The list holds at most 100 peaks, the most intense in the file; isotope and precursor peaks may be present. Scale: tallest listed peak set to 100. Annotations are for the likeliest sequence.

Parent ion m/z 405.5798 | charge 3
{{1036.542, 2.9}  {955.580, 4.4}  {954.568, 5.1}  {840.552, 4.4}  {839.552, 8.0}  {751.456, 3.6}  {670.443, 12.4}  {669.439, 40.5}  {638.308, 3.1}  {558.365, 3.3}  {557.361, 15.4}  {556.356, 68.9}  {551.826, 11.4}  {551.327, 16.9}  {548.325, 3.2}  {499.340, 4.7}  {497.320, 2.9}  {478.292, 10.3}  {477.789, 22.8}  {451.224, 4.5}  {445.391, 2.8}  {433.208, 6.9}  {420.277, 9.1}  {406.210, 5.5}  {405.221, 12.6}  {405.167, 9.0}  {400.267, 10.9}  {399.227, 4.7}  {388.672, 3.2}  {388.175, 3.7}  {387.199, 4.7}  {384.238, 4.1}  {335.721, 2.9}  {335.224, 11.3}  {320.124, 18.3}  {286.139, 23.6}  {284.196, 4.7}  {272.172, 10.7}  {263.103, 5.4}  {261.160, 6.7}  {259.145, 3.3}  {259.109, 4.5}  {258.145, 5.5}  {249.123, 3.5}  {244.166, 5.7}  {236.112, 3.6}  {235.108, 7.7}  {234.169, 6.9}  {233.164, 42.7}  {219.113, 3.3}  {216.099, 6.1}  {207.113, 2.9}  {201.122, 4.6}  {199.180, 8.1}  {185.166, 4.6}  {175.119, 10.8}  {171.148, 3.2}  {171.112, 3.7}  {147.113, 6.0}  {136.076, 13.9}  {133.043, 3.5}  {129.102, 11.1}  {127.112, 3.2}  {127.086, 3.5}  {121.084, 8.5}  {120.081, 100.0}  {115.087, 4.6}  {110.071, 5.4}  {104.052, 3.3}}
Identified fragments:
175.119: y1
272.172: y2
400.267: y3
499.340: y4
556.356: y5
669.439: y6
335.224: y6(2+)
839.552: y8
420.277: y8(2+)
954.568: y9
477.789: y9(2+)
551.327: y10(2+)
261.160: b2
433.208: b4
233.164: a2
171.112: GL internal
235.108: FD-CO internal
263.103: FD internal
284.196: GLL internal
286.139: DGL internal
320.124: FDG internal
399.227: DGLL internal
120.081: imm(F)
121.084: imm(F)+i
234.169: a2+i
478.292: y9(2+)+i
551.826: y10(2+)+i
557.361: y5+i
558.365: y5+2i
670.443: y6+i
840.552: y8+i
Assignment: LFDGLLGVKPR, 99%
PTMs: none
Mass error: -0.6 ppm
Matched intensity: 73%
Cleavages seen: 10 of 10
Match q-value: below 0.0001
Observed mass: 1213.718 Da
Stretches of unproven order: none

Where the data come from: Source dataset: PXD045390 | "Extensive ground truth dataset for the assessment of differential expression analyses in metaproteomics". Protease for the digest: trypsin. The instrument was Orbitrap Exploris 480, and the fragmentation method was HCD.